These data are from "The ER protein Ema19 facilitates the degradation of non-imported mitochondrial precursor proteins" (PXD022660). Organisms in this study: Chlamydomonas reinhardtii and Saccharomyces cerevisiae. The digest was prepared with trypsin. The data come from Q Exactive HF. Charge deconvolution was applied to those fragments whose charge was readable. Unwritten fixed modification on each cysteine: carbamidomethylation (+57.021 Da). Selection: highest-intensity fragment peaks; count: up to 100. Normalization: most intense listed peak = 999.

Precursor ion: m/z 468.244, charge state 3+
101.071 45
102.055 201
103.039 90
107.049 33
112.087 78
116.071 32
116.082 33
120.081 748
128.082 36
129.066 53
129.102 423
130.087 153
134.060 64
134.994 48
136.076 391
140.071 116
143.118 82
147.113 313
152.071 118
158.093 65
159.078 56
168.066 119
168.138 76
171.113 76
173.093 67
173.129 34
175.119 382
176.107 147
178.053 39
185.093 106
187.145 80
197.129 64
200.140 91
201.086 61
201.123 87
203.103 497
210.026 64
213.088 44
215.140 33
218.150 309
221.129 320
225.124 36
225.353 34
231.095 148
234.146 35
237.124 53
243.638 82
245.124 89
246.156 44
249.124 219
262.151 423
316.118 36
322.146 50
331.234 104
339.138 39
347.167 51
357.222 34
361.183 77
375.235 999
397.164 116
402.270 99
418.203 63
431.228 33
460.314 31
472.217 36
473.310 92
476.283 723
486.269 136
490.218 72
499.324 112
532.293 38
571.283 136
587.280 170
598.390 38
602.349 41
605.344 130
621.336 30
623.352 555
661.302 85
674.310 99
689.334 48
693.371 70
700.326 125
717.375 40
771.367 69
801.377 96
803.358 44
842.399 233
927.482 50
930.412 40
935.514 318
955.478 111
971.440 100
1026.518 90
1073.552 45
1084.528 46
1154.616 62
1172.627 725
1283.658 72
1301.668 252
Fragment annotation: y1 = 147.113, y2 = 218.150, y3 = 331.234, y4 = 402.270, y5 = 473.310, y6 = 602.349, y7 = 717.375, y10 = 1073.552, y11 = 1172.627, y12 = 1301.668, b2 = 231.095, b4 = 486.269, b4++ = 243.638, b7 = 801.377, b8 = 930.412, y1-H2O = 129.102, y1-NH3 = 130.087, y2-H2O = 200.140, y2-NH3 = 201.123, y11-H2O = 1154.616, y12-H2O = 1283.658, b2-H2O = 213.088, a2 = 203.103, int RAED = 472.217, immonium E = 102.055, immonium R-NH3 = 112.087
Possible sequences: {"TEVRAEDEAALAK": "secure"}
Calculated monoisotopic mass: 1401.7100 Da; Intensity explained: 31%; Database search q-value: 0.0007; Cleavage: one end was not made by the enzyme; Order not fixed by the main ion series: A5-E6